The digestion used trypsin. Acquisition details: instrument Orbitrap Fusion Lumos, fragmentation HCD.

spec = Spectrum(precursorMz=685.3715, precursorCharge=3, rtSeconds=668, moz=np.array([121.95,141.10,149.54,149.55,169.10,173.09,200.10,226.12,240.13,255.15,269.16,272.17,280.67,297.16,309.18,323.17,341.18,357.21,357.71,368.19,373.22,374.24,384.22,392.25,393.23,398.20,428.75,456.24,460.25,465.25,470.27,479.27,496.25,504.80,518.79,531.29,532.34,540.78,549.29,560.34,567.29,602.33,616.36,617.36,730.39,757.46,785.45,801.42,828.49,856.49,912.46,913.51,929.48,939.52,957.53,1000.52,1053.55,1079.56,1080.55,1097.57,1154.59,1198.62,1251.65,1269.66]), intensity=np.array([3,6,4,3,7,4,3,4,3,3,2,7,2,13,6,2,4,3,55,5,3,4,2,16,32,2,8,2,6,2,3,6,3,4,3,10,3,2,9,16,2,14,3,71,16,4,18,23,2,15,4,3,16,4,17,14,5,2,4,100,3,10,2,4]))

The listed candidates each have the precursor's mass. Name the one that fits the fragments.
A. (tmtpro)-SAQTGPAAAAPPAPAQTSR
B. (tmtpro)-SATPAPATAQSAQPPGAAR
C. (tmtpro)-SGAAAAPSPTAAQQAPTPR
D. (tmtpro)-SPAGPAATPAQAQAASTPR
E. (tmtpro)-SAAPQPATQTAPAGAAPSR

D

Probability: 99%
Annotation: 1097.57 = y11 | 617.36 = b4 | 801.42 = y8 | 785.45 = b6 | 957.53 = b8 | 730.39 = y7 | 560.34 = b3 | 929.48 = y9 | 392.25 = b1 | 856.49 = b7 | 1000.52 = y10 | 602.33 = y6 | 297.16 = internal PAQ | 1198.62 = y12 | 531.29 = y5 | 549.29 = y11²⁺ | 272.17 = y2 | 169.10 = internal PA | 460.25 = y4 | 141.10 = internal PA-CO | 368.19 = internal PAQA | 1269.66 = y13 | 757.46 = a6 | 912.46 = y9-NH3 | 939.52 = b8-H2O | 226.12 = internal PAG | 1080.55 = y11-NH3 | 173.09 = internal AT | 341.18 = internal PAAT | 240.13 = internal PAA | 255.15 = y2-NH3 | 373.22 = y3 | 496.25 = internal PAQAQ | 200.10 = internal AQ | 532.34 = a3 | 456.24 = y9-H2O²⁺ | 828.49 = a7 | 398.20 = internal TPAQ | 1079.56 = y11-H2O | 323.17 = internal PAGP | 540.78 = y11-NH3²⁺ | 465.25 = y9²⁺ | 567.29 = internal PAQAQA | 1251.65 = y13-H2O